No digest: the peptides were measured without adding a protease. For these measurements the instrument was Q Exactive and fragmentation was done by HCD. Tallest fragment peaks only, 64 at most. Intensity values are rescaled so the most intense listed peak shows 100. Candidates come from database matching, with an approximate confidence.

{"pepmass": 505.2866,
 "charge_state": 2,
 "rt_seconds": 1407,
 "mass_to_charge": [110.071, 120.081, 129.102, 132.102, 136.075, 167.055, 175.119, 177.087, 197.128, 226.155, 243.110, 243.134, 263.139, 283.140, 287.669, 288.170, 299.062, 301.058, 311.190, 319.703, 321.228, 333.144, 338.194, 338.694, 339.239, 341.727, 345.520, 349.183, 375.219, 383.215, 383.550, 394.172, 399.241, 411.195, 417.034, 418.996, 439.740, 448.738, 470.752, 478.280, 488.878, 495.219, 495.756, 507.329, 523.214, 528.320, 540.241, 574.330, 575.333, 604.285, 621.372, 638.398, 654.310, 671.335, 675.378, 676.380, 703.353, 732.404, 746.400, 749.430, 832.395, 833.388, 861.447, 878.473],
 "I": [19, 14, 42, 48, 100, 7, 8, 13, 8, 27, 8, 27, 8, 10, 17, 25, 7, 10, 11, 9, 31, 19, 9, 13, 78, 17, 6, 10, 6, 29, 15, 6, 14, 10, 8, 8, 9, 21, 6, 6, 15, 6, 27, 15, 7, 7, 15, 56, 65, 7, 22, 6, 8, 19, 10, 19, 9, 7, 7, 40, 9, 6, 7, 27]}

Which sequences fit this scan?
KPIPANQEL (confidence 99%)

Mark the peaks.
y(1) 132.102, b(2) 226.155, y(2)-H2O 243.134, internal PAN 283.140, b(6)(2+) 311.190, b(3)-H2O 321.228, b(3) 339.239, b(7)(2+) 375.219, b(8)(2+) 439.740, b(5) 507.329, internal PANQE 540.241, b(6) 621.372, y(6)-NH3 654.310, y(6) 671.335, b(7)-NH3 732.404, b(7) 749.430, b(8)-NH3 861.447, b(8) 878.473

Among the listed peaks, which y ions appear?
y1 and y6.

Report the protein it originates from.
PR domain zinc finger protein 1 (PRDM1, O75626), residues 188 to 196.